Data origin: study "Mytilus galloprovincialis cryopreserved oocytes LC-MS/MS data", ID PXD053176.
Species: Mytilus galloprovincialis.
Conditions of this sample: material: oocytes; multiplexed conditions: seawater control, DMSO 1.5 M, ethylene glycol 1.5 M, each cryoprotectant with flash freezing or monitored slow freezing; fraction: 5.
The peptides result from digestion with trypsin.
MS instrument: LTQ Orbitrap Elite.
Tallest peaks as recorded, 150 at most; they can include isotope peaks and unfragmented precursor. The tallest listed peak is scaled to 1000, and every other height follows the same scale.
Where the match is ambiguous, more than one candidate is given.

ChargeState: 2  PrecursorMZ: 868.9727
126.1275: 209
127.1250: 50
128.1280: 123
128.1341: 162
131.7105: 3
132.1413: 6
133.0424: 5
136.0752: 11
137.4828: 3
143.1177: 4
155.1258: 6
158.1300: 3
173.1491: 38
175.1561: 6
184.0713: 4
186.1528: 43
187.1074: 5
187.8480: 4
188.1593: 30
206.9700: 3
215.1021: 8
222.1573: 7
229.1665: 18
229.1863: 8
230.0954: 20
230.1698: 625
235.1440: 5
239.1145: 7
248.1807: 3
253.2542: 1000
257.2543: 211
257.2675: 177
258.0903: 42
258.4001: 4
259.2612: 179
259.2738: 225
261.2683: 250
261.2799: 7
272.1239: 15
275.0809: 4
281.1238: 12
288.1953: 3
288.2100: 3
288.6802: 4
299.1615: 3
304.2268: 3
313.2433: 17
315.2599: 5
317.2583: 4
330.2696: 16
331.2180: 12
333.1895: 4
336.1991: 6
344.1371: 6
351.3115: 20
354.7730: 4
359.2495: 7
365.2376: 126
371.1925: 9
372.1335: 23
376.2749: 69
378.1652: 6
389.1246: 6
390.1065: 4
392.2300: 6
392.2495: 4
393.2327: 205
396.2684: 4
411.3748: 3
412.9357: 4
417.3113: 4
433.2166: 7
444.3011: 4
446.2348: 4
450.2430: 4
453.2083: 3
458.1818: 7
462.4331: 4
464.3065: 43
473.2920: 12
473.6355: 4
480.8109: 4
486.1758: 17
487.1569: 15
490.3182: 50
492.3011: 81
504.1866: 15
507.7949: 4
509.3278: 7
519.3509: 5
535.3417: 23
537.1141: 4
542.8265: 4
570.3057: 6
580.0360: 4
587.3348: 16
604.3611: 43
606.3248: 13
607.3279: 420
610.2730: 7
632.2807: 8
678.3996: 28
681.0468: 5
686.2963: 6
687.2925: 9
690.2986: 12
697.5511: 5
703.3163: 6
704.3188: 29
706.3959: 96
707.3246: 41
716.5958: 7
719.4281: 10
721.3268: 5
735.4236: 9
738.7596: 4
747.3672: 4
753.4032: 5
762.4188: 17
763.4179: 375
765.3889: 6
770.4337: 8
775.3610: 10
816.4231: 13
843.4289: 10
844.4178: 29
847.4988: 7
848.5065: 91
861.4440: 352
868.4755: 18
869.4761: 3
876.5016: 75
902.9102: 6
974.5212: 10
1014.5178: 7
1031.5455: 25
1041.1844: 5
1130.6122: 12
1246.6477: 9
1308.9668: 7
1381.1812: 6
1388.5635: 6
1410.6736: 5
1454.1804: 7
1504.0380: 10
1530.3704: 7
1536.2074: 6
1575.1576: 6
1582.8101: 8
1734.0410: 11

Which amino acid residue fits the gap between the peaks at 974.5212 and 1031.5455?
It works out to 57.0243, which fits glycine (G) (residue mass 57.0215).

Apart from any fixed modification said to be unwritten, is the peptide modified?
Yes. To be listed: a TMT 6/10/11-plex tag on the N-terminus, carbamidomethylation on C8 and a TMT 6/10/11-plex tag on K11.

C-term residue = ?
The residue is lysine (K).

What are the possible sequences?
[TMT6plex]-YVDVGIPC[Carbamidomethyl]NNK[TMT6plex] - high

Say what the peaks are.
[(230.1698, "intact tag"), (607.3279, "b3"), (763.4179, "b5"), (861.4440, "y5"), (126.1275, "reporter ion"), (393.2327, "b1"), (128.1341, "reporter ion"), (365.2376, "a1"), (128.1280, "reporter ion"), (706.3959, "b4"), (848.5065, "a6"), (492.3011, "b2"), (876.5016, "b6"), (376.2749, "y1"), (490.3182, "y2"), (127.1250, "reporter ion"), (604.3611, "y3"), (464.3065, "a2"), (844.4178, "y5-NH3"), (678.3996, "a4"), (1031.5455, "y7"), (372.1335, "internal PC[Carbamidomethyl]N"), (486.1758, "internal PC[Carbamidomethyl]NN"), (587.3348, "y3-NH3"), (272.1239, "internal DVG"), (473.2920, "y2-NH3"), (1130.6122, "y8"), (136.0752, "Imm-Y"), (974.5212, "y6"), (735.4236, "a5"), (371.1925, "internal VDVG"), (1014.5178, "y7-NH3"), (359.2495, "y1-NH3"), (389.1246, "internal C[Carbamidomethyl]NN"), (133.0424, "Imm-C(cam)"), (747.3672, "y4-NH3")]

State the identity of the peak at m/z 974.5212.
m/z 974.5212 is due to y6, that is, the last 6 residues (IPCNNK), charge 1+.